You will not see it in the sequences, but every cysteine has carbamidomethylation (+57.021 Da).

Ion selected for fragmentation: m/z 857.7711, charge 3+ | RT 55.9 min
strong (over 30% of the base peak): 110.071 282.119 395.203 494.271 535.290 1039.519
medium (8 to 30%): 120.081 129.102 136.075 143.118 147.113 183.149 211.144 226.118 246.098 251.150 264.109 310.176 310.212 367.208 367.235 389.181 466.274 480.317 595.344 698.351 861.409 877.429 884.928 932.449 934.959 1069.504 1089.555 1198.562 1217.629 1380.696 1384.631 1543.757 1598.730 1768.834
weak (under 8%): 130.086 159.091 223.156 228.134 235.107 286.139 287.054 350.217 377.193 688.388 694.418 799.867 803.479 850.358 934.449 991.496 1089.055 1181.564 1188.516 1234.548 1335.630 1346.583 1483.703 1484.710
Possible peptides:
#1 GSHLVPLVGIDVWEHAYYPQYK: secure
Modified residues: none; Bond coverage: 16 of 21; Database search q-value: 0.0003; Protein: superoxide dismutase (HID58_082367, A0ABQ7YAF3); Protein positions: 203-224; Taxon: Brassica napus
Explained peaks:
- b4, 395.203
- b3, 282.119
- b5, 494.271
- y4, 535.290
- y17++, 1039.519
- H immonium, 110.071
- internal PL, 211.144
- y2, 310.176
- a4, 367.208
- Y immonium, 136.075
- y8, 1069.504
- a5, 466.274
- y5, 698.351
- y7, 932.449
- internal PQ, 226.118
- b3-H2O, 264.109
- internal PLVGID, 595.344
- y10, 1384.631
- internal LVP, 310.212
- internal PL-CO, 183.149
- y1, 147.113
- y14, 1768.834
- y15++ isotope, 934.959
- y9, 1198.562
- y1-H2O, 129.102
- y6, 861.409
- y12, 1598.730
- internal PLVG, 367.235
- internal PLVGI, 480.317
- y14++, 884.928
- internal HL, 251.150
- internal YPQ, 389.181
- y15++, 934.449
- W immonium, 159.091
- b8, 803.479
- y11 isotope, 1484.710
- internal HLV, 350.217
- y1-NH3, 130.086
- y18++, 1089.055
- y11, 1483.703
- internal GID, 286.139
- y12++, 799.867
- internal HL-CO, 223.156
- b4-H2O, 377.193
- internal AY, 235.107

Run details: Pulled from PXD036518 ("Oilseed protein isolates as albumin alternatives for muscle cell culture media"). Conditions of this sample: organism: Brassica napus; material: rapeseed protein isolate; extract: alkaline extraction, acid precipitation, soluble at pH 7.2, ultrafiltration 3 kDa. Digestion protease: trypsin. Measured on Orbitrap Exploris 480 (HCD).